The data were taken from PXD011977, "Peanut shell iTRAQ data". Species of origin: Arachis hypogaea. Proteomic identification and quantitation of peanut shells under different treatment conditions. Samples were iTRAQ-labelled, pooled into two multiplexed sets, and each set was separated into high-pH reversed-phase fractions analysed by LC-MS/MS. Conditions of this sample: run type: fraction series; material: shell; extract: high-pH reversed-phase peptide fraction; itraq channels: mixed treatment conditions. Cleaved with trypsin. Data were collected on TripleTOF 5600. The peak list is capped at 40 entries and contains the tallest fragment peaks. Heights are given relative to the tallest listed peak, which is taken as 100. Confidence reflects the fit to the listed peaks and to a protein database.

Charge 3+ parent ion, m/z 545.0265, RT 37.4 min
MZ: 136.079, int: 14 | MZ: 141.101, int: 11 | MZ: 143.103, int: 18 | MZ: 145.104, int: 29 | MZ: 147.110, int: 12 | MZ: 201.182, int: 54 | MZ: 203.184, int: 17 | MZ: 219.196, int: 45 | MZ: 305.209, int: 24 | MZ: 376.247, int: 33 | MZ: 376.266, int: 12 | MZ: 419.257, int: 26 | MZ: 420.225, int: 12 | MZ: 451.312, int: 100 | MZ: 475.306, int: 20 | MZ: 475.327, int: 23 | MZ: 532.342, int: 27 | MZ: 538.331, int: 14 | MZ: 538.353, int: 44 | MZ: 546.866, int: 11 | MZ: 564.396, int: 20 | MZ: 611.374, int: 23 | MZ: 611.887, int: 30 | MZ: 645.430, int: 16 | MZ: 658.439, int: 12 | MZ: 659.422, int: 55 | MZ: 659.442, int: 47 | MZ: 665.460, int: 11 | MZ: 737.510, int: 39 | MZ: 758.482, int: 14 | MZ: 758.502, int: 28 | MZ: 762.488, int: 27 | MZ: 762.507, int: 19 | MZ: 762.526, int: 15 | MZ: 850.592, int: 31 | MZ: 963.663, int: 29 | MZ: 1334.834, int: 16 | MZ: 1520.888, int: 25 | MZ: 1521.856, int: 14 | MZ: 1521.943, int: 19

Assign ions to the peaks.
  376.247 b1
  451.312 y1
  475.327 b2
  564.396 y2
  659.442 b4
  665.460 y3
  758.502 b5
  762.507 y4

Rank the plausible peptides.
[iTRAQ8plex]-AVALVLPTLK[iTRAQ8plex]
Assignment confidence: almost certain, 99%

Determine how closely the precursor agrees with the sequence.
Theoretical m/z = 545.0339, thus error = -13.6 ppm.

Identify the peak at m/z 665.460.
The peak at m/z 665.460 is y3: the last 3 residues (TLK), charge 1+.